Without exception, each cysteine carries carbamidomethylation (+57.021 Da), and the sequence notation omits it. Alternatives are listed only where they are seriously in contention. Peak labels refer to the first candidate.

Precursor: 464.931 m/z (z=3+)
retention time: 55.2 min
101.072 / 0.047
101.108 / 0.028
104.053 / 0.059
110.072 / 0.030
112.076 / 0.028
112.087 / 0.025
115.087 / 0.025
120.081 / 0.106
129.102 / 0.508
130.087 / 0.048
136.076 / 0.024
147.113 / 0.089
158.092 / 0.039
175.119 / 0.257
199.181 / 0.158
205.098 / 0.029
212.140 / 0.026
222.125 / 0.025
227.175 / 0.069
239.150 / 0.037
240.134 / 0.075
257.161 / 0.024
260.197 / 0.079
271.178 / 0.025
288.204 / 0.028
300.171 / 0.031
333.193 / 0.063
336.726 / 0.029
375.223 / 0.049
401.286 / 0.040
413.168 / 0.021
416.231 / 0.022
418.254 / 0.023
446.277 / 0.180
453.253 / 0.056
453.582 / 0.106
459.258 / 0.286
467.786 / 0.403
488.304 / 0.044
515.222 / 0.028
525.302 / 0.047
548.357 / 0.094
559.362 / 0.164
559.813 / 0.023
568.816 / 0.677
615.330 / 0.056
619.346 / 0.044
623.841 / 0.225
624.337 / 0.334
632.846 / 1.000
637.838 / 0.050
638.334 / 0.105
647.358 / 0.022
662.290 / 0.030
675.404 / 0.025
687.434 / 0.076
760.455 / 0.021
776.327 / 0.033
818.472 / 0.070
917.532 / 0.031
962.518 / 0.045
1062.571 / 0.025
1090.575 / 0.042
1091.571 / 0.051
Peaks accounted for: 632.846 is y10^2 | 568.816 is y9^2 | 467.786 is y7^2 | 624.337 is y10-NH3^2 | 459.258 is p-NH3^3 | 175.119 is y1 | 623.841 is y10-H2O^2 | 199.181 is LL-CO internal | 120.081 is b2-H2O^2 | 548.357 is y4 | 687.434 is y5-NH3 | 240.134 is b2-NH3 | 818.472 is y6-NH3 | 227.175 is LL internal | 104.053 is Imm-M | 101.072 is Imm-Q | 525.302 is y8^2 | 401.286 is y3 | 158.092 is y1-NH3 | 239.150 is b2-H2O | 917.532 is y7-NH3 | 288.204 is y2 | 101.108 is a1 | 271.178 is y2-NH3 | 112.087 is Imm-R-NH3 | 257.161 is b2 | 418.254 is y6^2 | 559.813 is y9-H2O^2
Likeliest peptide: KQSDVMRFLLR
ID confidence: 99%
PTMs: none
Chemical formula: C61H105N19O16S
Calculated mass: 1391.7707 Da
Share of listed intensity explained: 66%
Order not fixed by the main ion series: M6-R7

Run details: The biological material was derived from Homo sapiens. Recorded for this sample: strain: U2OS; treatment: untreated; time: 0 h; extract: His10-SUMO-2 conjugate purification (denaturing). The protein sample was treated with trypsin for digestion. Fragmented using HCD.